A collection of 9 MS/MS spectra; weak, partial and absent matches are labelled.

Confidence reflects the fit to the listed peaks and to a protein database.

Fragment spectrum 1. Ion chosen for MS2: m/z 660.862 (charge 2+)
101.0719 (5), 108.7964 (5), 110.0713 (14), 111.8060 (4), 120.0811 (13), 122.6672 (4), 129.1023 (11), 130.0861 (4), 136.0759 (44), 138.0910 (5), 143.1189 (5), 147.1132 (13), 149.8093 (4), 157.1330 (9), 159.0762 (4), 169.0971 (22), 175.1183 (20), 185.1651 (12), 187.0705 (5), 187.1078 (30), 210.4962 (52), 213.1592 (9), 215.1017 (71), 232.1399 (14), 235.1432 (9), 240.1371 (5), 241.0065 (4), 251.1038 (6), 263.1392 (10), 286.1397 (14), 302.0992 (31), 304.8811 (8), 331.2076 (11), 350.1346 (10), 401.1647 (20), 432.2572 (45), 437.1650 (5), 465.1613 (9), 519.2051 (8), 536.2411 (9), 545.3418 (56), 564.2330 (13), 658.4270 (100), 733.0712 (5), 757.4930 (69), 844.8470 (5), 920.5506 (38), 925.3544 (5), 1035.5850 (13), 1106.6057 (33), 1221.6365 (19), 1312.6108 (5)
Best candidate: VDADYVLITVGR
Chance of being right: 0.99
Share of listed intensity explained: 75%
Protein: Dihydrolipoyl dehydrogenase (pdhD, P21880)
Species: Bacillus subtilis
What each peak is: y1 at 175.1183 | y2 at 232.1399 | y3 at 331.2076 | y4 at 432.2572 | y5 at 545.3418 | y6 at 658.4270 | y7 at 757.4930 | y8 at 920.5506 | y9 at 1035.5850 | y10 at 1106.6057 | y11 at 1221.6365 | b2 at 215.1017 | b3 at 286.1397 | b4 at 401.1647 | b5 at 564.2330 | a2 at 187.1078 | int(DA-CO) at 159.0762 | int(VL-CO) at 185.1651 | int(DA) at 187.0705 | int(VL) at 213.1592 | int(YV-CO) at 235.1432 | int(YV) at 263.1392 | int(DAD) at 302.0992 | int(ADY) at 350.1346 | int(DADY) at 465.1613 | Imm-Y at 136.0759

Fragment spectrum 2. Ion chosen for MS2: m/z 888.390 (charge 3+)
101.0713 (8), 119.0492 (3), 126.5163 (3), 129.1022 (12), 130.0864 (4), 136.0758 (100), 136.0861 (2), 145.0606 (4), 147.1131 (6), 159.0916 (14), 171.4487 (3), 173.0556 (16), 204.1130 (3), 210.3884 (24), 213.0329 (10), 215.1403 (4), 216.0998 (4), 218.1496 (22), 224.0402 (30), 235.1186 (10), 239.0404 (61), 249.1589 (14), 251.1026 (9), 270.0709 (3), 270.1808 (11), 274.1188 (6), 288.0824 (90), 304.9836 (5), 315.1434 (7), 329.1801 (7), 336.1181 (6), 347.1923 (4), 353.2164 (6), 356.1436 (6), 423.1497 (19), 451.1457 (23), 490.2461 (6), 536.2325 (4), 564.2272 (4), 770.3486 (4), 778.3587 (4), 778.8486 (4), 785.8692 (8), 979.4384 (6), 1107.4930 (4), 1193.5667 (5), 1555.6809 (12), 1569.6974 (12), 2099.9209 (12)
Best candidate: DGDYIESWQPHDMTEQQIE[Methyl]EAK
Chance of being right: 0.20
Other possibilities: DGDYIE[Methyl]SWQPHDMTEQQIEEAK (0.15)
Too few site-determining ions to place the modification firmly.
What each peak is (best match): y1 at 147.1131 | y2 at 218.1496 | y3 at 347.1923 | y4 at 490.2461 | y17 at 2099.9209 | b2 at 173.0556 | b3 at 288.0824 | b4 at 451.1457 | b5 at 564.2272 | y1-H2O at 129.1022 | y1-NH3 at 130.0864 | y3-H2O at 329.1801 | b3-H2O at 270.0709 | a2 at 145.0606 | a4 at 423.1497 | a5 at 536.2325 | int(PH) at 235.1186 | int(SW) at 274.1188 | int(WQ) at 315.1434 | int(GDY) at 336.1181 | Imm-Q at 101.0713 | Imm-Y at 136.0758 | Imm-W at 159.0916

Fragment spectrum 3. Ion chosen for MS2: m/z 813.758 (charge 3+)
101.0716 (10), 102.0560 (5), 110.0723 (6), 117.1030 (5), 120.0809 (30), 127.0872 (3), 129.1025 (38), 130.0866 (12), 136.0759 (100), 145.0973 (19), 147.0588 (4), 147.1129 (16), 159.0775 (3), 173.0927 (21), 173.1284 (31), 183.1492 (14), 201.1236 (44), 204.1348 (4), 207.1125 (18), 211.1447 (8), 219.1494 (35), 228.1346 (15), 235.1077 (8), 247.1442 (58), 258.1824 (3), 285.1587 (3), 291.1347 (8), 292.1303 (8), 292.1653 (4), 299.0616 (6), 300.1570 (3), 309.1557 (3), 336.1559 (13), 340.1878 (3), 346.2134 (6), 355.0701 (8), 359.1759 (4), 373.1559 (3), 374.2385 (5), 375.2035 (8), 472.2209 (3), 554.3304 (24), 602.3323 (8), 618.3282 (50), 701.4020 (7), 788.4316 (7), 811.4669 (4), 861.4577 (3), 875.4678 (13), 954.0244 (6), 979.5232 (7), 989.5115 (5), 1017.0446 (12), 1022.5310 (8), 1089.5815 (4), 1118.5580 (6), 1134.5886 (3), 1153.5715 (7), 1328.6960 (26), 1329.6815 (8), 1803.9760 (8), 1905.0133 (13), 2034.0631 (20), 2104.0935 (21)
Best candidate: TAYAGATTGQQLLYALDE[Methyl]QVRR
Chance of being right: 0.20
Other possibilities: TAYAGATTGQQLLYALDEQVR[Methyl]R (0.15)
Too few site-determining ions to place the modification firmly.
What each peak is (best match): y5 at 701.4020 | y15 at 1803.9760 | y16 at 1905.0133 | y18^2 at 1017.0446 | y19 at 2104.0935 | b2 at 173.0927 | b3 at 336.1559 | y17-H2O^2 at 979.5232 | a2 at 145.0973 | int(YAG) at 292.1303 | int(ALD) at 300.1570 | Imm-Q at 101.0716 | Imm-Y at 136.0759

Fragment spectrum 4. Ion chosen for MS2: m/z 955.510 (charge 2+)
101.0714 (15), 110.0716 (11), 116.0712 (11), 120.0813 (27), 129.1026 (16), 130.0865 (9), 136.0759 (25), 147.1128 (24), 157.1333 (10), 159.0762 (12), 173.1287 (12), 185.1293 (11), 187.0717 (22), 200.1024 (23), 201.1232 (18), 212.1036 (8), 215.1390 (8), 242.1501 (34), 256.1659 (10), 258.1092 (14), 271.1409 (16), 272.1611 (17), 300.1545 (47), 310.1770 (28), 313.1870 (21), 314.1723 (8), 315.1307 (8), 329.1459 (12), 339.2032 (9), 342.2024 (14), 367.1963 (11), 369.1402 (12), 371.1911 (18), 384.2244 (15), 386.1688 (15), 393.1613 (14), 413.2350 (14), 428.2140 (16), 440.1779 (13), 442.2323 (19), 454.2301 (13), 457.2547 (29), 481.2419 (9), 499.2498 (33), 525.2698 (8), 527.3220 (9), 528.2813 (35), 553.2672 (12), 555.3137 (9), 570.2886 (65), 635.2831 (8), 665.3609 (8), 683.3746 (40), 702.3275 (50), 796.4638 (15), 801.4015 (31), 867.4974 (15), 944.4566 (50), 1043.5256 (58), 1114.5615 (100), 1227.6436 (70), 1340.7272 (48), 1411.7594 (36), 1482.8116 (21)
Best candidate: DAIQAALLAVE[+14.0157]VC[+71.0371]AFYK
Chance of being right: 0.40
What each peak is: y1 at 147.1128 | y2 at 310.1770 | y4 at 528.2813 | y5 at 702.3275 | y6 at 801.4015 | y7 at 944.4566 | y8 at 1043.5256 | y9 at 1114.5615 | y10 at 1227.6436 | y11 at 1340.7272 | y12 at 1411.7594 | y13 at 1482.8116 | b2 at 187.0717 | b3 at 300.1545 | b4 at 428.2140 | b5 at 499.2498 | b6 at 570.2886 | b7 at 683.3746 | b8 at 796.4638 | b9 at 867.4974 | y1-H2O at 129.1026 | y1-NH3 at 130.0865 | b5-H2O at 481.2419 | b6-NH3 at 553.2672 | b7-H2O at 665.3609 | a2 at 159.0762 | a3 at 272.1611 | int(AI-CO) at 157.1333 | int(AI) at 185.1293 | int(QA) at 200.1024 | int(IQ) at 242.1501 | int(AAL) at 256.1659 | int(QAA) at 271.1409 | int(AIQ) at 313.1870 | int(AVE[+14.0157]) at 314.1723 | int(VE[+14.0157]V) at 342.2024 | int(AIQA) at 384.2244 | int(C[+71.0371]AF) at 393.1613 | Imm-Q at 101.0714 | Imm-F at 120.0813 | Imm-Y at 136.0759

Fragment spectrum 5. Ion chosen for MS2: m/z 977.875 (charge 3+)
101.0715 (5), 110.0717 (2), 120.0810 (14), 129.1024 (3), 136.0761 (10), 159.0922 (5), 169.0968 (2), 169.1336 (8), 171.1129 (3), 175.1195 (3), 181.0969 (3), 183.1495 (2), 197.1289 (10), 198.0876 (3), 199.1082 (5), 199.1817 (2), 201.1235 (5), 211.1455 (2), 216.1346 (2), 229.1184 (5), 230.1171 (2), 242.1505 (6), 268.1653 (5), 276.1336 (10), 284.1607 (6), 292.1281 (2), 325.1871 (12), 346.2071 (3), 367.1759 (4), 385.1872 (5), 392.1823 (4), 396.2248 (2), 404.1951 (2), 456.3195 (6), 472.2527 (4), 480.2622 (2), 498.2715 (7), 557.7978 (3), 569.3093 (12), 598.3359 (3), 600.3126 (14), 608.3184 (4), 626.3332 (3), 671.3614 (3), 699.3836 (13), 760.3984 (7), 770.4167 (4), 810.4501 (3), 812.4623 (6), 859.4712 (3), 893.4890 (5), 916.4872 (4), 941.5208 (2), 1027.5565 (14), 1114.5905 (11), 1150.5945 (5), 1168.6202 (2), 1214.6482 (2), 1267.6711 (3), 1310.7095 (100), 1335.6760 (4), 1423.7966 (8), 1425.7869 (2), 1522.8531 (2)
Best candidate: no reliable match

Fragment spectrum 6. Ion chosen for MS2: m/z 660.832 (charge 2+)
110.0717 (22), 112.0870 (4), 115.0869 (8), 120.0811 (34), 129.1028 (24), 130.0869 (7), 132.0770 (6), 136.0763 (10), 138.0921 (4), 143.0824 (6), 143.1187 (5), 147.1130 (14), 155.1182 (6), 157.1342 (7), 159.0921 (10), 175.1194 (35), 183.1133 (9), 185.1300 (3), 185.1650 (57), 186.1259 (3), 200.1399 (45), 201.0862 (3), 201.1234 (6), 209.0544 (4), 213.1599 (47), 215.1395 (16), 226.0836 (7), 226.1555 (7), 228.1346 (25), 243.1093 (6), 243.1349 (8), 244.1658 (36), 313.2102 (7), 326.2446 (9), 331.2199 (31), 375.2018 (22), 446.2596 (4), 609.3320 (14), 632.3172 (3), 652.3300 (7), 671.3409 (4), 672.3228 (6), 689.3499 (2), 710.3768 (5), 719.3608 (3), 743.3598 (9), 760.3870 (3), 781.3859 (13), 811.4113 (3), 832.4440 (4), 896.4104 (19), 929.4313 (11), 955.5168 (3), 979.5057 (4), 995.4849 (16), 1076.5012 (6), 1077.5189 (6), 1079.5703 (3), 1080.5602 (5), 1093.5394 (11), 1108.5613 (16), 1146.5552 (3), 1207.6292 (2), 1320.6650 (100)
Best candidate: NLFWAGWDRR
Chance of being right: 0.99
Share of listed intensity explained: 45%
What each peak is: y1 at 175.1194 | y2 at 331.2199 | y6 at 760.3870 | y8 at 1093.5394 | b2 at 228.1346 | b3 at 375.2018 | b5 at 632.3172 | b6 at 689.3499 | b9 at 1146.5552 | y2-H2O at 313.2102 | y6-NH3 at 743.3598 | y7-NH3 at 929.4313 | y8-NH3 at 1076.5012 | b6-H2O at 671.3409 | b6-NH3 at 672.3228 | a2 at 200.1399 | precursor-NH3^2 at 652.3300 | precursor at 1320.6650 | Imm-R-NH3 at 112.0870 | Imm-F at 120.0811 | Imm-W at 159.0921

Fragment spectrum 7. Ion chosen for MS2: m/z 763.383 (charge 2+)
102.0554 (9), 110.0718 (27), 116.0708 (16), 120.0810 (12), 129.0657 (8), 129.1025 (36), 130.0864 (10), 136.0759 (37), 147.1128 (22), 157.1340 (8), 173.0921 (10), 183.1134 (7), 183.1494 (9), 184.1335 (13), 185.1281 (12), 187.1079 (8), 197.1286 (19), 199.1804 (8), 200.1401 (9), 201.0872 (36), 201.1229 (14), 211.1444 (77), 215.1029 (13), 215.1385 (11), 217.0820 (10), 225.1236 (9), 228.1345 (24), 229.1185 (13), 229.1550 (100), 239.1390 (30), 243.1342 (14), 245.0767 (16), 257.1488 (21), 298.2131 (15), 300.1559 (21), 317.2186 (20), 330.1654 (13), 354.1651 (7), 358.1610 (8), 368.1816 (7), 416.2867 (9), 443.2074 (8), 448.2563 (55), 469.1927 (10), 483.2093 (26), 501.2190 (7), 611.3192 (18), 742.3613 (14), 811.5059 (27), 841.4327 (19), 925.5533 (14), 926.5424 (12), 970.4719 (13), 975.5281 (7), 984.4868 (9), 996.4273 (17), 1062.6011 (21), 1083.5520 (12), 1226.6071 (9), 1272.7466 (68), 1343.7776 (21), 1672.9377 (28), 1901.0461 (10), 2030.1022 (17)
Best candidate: unknown

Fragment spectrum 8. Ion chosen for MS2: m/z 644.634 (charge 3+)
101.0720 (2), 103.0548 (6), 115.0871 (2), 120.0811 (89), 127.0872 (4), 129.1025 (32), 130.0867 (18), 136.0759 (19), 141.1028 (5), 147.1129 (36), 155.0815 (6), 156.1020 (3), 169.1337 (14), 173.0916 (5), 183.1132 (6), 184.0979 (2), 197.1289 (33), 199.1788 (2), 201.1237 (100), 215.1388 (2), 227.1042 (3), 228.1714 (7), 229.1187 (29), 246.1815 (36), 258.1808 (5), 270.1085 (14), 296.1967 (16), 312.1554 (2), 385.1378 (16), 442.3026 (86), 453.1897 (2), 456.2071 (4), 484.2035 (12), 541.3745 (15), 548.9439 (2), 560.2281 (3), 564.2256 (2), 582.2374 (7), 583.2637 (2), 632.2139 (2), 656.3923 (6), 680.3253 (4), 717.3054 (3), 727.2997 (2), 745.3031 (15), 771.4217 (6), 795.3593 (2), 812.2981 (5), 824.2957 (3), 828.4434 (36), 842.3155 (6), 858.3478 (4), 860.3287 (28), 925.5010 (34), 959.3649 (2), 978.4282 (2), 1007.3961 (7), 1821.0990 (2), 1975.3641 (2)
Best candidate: DLLSEYDFPGDDVPVVK with an aluminium ion in place of three protons (+23.958 Da); the site is not settled
Chance of being right: 0.90
Protein: Elongation factor Tu (tuf, P33166)
Species: Bacillus subtilis
What each peak is: y1 at 147.1129 | y2 at 246.1815 | y4 at 442.3026 | y5 at 541.3745 | y6 at 656.3923 | y7 at 771.4217 | y8 at 828.4434 | y9 at 925.5010 | b4 at 453.1897 | b5 at 582.2374 | b6 at 745.3031 | b7 at 860.3287 | b8 at 1007.3961 | y1-H2O at 129.1025 | y1-NH3 at 130.0867 | y2-H2O at 228.1714 | b5-H2O at 564.2256 | b6-H2O at 727.2997 | b7-H2O at 842.3155 | a6 at 717.3054 | int(PG-CO) at 127.0872 | int(PG) at 155.0815 | int(VP-CO) at 169.1337 | int(LS-H2O) at 183.1132 | int(VP) at 197.1289 | int(LS) at 201.1237 | int(PGD) at 270.1085 | int(VPV) at 296.1967 | int(DVP) at 312.1554 | int(PGDD) at 385.1378 | int(PGDDV) at 484.2035 | Imm-F at 120.0811 | Imm-Y at 136.0759

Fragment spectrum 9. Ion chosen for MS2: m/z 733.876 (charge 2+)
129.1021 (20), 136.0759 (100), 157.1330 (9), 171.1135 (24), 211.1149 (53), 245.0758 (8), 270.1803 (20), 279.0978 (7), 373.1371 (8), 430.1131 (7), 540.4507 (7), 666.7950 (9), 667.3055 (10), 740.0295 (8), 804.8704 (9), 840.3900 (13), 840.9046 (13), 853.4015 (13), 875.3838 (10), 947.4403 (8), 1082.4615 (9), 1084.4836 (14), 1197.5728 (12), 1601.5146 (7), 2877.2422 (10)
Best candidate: VAVLGC[+71.0371]AVN[-17.0265]GPGEAR
Chance of being right: 0.35
What each peak is: y9 at 853.4015 | y11 at 1084.4836 | y12 at 1197.5728 | b2 at 171.1135 | b3 at 270.1803

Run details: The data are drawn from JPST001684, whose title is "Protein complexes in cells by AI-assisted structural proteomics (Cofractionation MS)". Source organism: Bacillus subtilis subsp. subtilis str. 168. The sample was digested using trypsin. The peptides were measured on Q Exactive.